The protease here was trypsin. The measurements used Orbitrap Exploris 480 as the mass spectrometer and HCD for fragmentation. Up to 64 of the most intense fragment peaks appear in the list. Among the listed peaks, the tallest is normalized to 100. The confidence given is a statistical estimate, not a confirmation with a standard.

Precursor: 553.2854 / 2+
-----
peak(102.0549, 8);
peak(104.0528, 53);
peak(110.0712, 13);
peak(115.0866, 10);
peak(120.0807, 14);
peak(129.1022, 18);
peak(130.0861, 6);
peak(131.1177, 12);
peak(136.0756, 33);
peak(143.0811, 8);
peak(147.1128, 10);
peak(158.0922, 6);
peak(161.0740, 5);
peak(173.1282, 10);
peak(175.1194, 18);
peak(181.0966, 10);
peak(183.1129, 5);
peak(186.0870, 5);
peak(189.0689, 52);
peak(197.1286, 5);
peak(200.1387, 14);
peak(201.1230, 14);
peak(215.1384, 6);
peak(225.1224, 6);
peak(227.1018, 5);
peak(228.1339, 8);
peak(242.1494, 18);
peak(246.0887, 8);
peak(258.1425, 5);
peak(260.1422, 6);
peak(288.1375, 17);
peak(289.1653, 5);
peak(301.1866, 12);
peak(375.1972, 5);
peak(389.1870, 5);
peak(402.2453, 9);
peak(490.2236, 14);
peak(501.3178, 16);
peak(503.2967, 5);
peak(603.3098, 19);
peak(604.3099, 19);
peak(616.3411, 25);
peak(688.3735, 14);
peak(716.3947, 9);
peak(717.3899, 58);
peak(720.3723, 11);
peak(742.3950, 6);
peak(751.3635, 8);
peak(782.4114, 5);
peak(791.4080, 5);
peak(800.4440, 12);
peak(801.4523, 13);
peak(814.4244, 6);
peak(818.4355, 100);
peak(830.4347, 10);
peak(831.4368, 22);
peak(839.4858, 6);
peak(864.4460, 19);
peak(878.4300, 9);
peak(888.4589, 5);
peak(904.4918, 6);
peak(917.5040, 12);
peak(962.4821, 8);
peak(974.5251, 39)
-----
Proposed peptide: MGVTTDVLNR (secure)
Elemental formula: C45H80N14O16S | Theoretical neutral mass: 1104.5597 Da | Mass error: -3.2 ppm | Matched intensity: 52% | Bonds covered: 9 of 9
Assigned peaks:
-----
peak(102.0549, 8) = ?;
peak(104.0528, 53) = imm M;
peak(110.0712, 13) = ?;
peak(115.0866, 10) = ?;
peak(120.0807, 14) = ?;
peak(129.1022, 18) = ?;
peak(130.0861, 6) = ?;
peak(131.1177, 12) = ?;
peak(136.0756, 33) = ?;
peak(143.0811, 8) = ?;
peak(147.1128, 10) = ?;
peak(158.0922, 6) = y1-17;
peak(161.0740, 5) = a2;
peak(173.1282, 10) = int. VT-28;
peak(175.1194, 18) = y1;
peak(181.0966, 10) = ?;
peak(183.1129, 5) = int. VT-18;
peak(186.0870, 5) = ?;
peak(189.0689, 52) = b2;
peak(197.1286, 5) = ?;
peak(200.1387, 14) = int. LN-28;
peak(201.1230, 14) = int. VT;
peak(215.1384, 6) = ?;
peak(225.1224, 6) = ?;
peak(227.1018, 5) = ?;
peak(228.1339, 8) = int. LN;
peak(242.1494, 18) = ?;
peak(246.0887, 8) = ?;
peak(258.1425, 5) = int. GVT;
peak(260.1422, 6) = a3;
peak(288.1375, 17) = b3;
peak(289.1653, 5) = y2;
peak(301.1866, 12) = ?;
peak(375.1972, 5) = ?;
peak(389.1870, 5) = b4;
peak(402.2453, 9) = y3;
peak(490.2236, 14) = ?;
peak(501.3178, 16) = y4;
peak(503.2967, 5) = ?;
peak(603.3098, 19) = ?;
peak(604.3099, 19) = ?;
peak(616.3411, 25) = y5;
peak(688.3735, 14) = ?;
peak(716.3947, 9) = ?;
peak(717.3899, 58) = y6;
peak(720.3723, 11) = ?;
peak(742.3950, 6) = ?;
peak(751.3635, 8) = ?;
peak(782.4114, 5) = ?;
peak(791.4080, 5) = ?;
peak(800.4440, 12) = ?;
peak(801.4523, 13) = ?;
peak(814.4244, 6) = ?;
peak(818.4355, 100) = y7;
peak(830.4347, 10) = ?;
peak(831.4368, 22) = ?;
peak(839.4858, 6) = ?;
peak(864.4460, 19) = ?;
peak(878.4300, 9) = ?;
peak(888.4589, 5) = ?;
peak(904.4918, 6) = ?;
peak(917.5040, 12) = y8;
peak(962.4821, 8) = ?;
peak(974.5251, 39) = y9
-----
Likely co-fragmented peptide: AAMNLIDAER/2 at m/z 552.28, with b2 143.0811, y3 375.1972, y4 490.2236, y5 603.3098, y6 716.3947, y7 830.4347